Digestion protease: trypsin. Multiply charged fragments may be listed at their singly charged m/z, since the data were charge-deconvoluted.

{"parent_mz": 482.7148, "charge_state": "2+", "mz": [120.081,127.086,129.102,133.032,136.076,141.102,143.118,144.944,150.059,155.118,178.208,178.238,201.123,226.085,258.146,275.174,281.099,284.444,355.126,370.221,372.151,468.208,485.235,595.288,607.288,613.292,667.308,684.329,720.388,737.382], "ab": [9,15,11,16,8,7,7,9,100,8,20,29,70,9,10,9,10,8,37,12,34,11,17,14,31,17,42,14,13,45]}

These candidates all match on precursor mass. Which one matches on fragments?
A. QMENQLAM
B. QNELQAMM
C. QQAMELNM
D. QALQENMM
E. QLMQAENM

QNELQAMM, listed as B. The counts of b and y ions that match are 1 for A, 6 for B, 1 for C, 3 for D and 1 for E.

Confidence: 99%
Annotated peaks:
mz,ion
150.059,y1
226.085,b2-NH3
281.099,y2
355.126,b3-NH3
372.151,b3
468.208,b4-NH3
485.235,b4
595.288,b5-H2O
613.292,b5
667.308,b6-NH3
684.329,b6